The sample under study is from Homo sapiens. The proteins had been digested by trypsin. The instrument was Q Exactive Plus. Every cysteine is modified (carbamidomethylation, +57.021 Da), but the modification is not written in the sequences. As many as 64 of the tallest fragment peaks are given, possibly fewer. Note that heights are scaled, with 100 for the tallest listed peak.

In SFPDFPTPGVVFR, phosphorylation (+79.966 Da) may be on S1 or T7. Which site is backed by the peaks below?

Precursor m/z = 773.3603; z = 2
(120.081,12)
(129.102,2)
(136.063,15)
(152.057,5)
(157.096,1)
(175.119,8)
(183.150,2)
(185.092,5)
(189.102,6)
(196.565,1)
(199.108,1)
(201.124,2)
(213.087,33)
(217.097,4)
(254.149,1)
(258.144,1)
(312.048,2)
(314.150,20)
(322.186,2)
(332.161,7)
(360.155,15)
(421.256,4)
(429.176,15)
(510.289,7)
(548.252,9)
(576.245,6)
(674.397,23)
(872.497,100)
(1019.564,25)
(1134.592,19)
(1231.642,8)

The location is S1: S[Phospho]FPDFPTPGVVFR. When tested against y8 at 872.497, y9 at 1019.564 and y10 at 1134.592, the placement at S1 holds and the placement at T7 does not.

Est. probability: 0.99
Explained peaks:
175.119  y1
322.186  y2
421.256  y3
674.397  y6
872.497  y8
1019.564  y9
510.289  y9 2+
1134.592  y10
1231.642  y11
217.097  b2-H3PO4
314.150  b3-H3PO4
429.176  b4-H3PO4
576.245  b5-H3PO4
129.102  internal GV-CO
157.096  internal GV
185.092  internal PD-CO
199.108  internal PT
213.087  internal PD
254.149  internal PGV
360.155  internal FPD
120.081  imm(F)